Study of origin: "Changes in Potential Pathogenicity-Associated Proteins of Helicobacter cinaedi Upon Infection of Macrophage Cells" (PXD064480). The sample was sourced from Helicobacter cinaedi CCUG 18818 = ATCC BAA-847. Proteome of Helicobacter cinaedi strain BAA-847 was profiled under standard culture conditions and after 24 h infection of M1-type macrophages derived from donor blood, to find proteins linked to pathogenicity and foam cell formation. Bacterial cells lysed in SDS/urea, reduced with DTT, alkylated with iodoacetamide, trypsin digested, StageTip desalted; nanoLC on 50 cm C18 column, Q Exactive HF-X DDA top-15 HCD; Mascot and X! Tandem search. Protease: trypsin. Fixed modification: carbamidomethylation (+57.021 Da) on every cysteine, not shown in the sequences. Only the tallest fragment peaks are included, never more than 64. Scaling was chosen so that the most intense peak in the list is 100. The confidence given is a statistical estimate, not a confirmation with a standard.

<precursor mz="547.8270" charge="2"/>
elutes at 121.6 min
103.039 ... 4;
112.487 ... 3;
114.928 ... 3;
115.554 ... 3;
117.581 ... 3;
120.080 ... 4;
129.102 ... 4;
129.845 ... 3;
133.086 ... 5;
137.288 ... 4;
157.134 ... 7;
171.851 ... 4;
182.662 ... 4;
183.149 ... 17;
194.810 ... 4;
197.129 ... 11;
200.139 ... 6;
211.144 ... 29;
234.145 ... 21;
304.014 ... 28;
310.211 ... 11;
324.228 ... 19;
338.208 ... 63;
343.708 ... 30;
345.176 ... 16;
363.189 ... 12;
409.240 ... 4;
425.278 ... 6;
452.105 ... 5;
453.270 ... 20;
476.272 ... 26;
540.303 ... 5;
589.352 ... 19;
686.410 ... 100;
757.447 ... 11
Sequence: [Gln->pyro-Glu]-QILAPLLESK (99%)
Precursor error: +1.0 ppm | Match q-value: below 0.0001 | From protein: NADH dehydrogenase subunit G (nuoG, A0AAI8MLV2) | Neutral mass: 1093.639 Da
Peak assignments:
103.039 ... 4 unassigned;
112.487 ... 3 unassigned;
114.928 ... 3 unassigned;
115.554 ... 3 unassigned;
117.581 ... 3 unassigned;
120.080 ... 4 unassigned;
129.102 ... 4 y1-H2O;
129.845 ... 3 unassigned;
133.086 ... 5 unassigned;
137.288 ... 4 unassigned;
157.134 ... 7 unassigned;
171.851 ... 4 unassigned;
182.662 ... 4 unassigned;
183.149 ... 17 internal-PL-CO;
194.810 ... 4 unassigned;
197.129 ... 11 a2;
200.139 ... 6 unassigned;
211.144 ... 29 internal-PL;
234.145 ... 21 y2;
304.014 ... 28 unassigned;
310.211 ... 11 a3;
324.228 ... 19 internal-PLL;
338.208 ... 63 b3;
343.708 ... 30 y6++;
345.176 ... 16 y3-H2O;
363.189 ... 12 y3;
409.240 ... 4 b4;
425.278 ... 6 unassigned;
452.105 ... 5 unassigned;
453.270 ... 20 internal-PLLE;
476.272 ... 26 y4;
540.303 ... 5 internal-PLLES;
589.352 ... 19 y5;
686.410 ... 100 y6;
757.447 ... 11 y7